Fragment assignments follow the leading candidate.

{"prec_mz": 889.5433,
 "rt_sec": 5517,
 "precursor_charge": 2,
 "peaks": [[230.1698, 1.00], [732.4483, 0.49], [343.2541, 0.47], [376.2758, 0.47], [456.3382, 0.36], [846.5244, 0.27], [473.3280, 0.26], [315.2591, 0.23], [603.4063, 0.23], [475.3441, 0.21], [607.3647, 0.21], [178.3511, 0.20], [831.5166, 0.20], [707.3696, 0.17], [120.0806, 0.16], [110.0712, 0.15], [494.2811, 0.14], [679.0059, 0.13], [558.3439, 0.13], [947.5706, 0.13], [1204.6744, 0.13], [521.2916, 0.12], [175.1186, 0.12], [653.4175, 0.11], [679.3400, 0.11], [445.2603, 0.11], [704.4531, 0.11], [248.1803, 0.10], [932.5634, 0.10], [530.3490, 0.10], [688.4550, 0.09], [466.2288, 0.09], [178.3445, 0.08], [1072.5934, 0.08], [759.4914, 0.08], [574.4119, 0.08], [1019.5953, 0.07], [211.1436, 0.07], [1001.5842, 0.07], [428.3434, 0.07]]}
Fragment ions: 376.2758 -> y1; 475.3441 -> y2; 574.4119 -> y3; 688.4550 -> y4; 759.4914 -> y5; 846.5244 -> y6; 947.5706 -> y7; 343.2541 -> b1; 456.3382 -> b2; 603.4063 -> b3; 732.4483 -> b4; 831.5166 -> b5; 932.5634 -> b6; 1019.5953 -> b7; 1204.6744 -> b9; 1001.5842 -> b7-H2O; 315.2591 -> a1; 428.3434 -> a2; 704.4531 -> a4; 120.0806 -> imm(F); 230.1698 -> cleaved tag
Plausible peptides:
#1 (+229.16)-LLFEVTSANVVK(+229.16), probability 99%
Mods: a TMT 6/10/11-plex tag on the N-terminus and a TMT 6/10/11-plex tag on K12; Chemical formula: C77[13C]8H142N16[15N]2O22; Calculated mass: 1777.0755 Da; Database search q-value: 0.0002; Measured neutral mass: 1777.072 Da; Residues the ladder does not order: none

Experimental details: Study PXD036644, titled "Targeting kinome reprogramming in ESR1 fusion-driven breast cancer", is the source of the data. The study covers Homo sapiens and Mus musculus. The study profiles proteome, phosphoproteome and enriched kinome of estrogen receptor-positive breast cancer patient-derived xenograft tumors, including ESR1 fusion-driven models, to find kinase reprogramming that could be targeted. Tumors were compared in multiplexed TMT experiments with deep fractionation and by targeted kinobead assays. The sample: material: patient-derived xenograft tumor; clinical group: ER-positive breast cancer; fraction: 04. Digestion: trypsin. Fragmentation by HCD; spectra measured on LTQ Orbitrap.